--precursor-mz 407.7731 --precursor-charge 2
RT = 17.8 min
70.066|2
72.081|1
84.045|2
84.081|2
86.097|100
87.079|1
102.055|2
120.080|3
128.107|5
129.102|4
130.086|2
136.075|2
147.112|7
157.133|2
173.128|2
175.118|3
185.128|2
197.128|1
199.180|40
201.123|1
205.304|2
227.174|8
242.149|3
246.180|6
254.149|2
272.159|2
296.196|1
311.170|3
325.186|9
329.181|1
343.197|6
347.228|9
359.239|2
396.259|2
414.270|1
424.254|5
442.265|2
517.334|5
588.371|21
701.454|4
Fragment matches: immonium V at 72.08, immonium K-17 at 84.08, immonium L/I at 86.10, y1-18 at 129.10, y1-17 at 130.09, y1 at 147.11, internal LA-28 at 157.13, internal TV-28 at 173.13, internal LA at 185.13, a2 at 199.18, internal TV at 201.12, b2 at 227.17, internal LAG at 242.15, y2 at 246.18, internal GIT-18 at 254.15, internal GIT at 272.16, internal AGIT at 343.20, y3 at 347.23, y5 at 517.33, y6 at 588.37, y7 at 701.45
Best hit: LLAGITVK 99%
PTMs: none
Elemental formula: C38H71N9O10
Monoisotopic mass: 813.5324 Da
Bonds covered: 6 of 7
Protein: Titin (Ttn, A2ASS6)
Observed mass: 813.532 Da

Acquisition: Sample: Mus musculus. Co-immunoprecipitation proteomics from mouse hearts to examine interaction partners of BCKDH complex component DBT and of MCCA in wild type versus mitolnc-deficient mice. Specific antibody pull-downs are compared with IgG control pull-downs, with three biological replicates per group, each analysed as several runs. The sample: treatment: anti-MCCA antibody pull-down. Digestion: trypsin. Instrument: Q Exactive, HCD.